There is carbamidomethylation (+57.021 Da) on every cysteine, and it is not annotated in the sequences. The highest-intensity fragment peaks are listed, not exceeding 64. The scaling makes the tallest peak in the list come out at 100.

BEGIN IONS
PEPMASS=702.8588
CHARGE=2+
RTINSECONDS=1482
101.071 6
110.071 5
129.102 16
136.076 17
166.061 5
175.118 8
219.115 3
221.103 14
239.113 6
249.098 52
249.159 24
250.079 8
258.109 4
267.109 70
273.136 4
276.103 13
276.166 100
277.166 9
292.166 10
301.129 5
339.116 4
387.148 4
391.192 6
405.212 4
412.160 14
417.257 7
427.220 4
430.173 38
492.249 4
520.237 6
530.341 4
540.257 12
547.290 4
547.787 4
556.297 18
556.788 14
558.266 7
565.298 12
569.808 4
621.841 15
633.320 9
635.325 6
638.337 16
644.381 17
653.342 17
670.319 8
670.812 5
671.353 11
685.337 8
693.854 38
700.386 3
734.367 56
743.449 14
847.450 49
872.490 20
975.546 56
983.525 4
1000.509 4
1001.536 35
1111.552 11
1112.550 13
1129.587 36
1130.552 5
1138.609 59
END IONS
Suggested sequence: EHYKITLEDTR
Confidence in the match: 0.99
Modified residues: none | Chemical formula: C61H97N17O21 | Calculated mass: 1403.7045 Da | Bonds covered: 10 of 10 | Measured neutral mass: 1403.703 Da
Ions assigned:
276.166 → y2
267.109 → b2
1138.609 → y9
975.546 → y8
734.367 → y6
249.098 → b2-H2O
847.450 → y7
693.854 → precursor-H2O++
430.173 → b3
653.342 → b5-H2O
136.076 → imm(Y)
638.337 → y10++
412.160 → b3-H2O
540.257 → b4-H2O
671.353 → b5
292.166 → int. YK
633.320 → y5
175.118 → y1
558.266 → b4
239.113 → a2
520.237 → y4
391.192 → y3
110.071 → imm(H)
301.129 → int. HY
569.808 → y9++
273.136 → int. HY-CO
Probable co-eluting peptide: YLQEEVNINRK, 2+, precursor 703.37. Ions: b3 405.212, y3 417.257, y4 530.341, y5 644.381, y6 743.449, y7 872.490, y8 1001.536, y9 1129.587

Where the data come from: Sample details: run type: standard. Fragmentation: HCD. Origin: chemical peptide synthesis.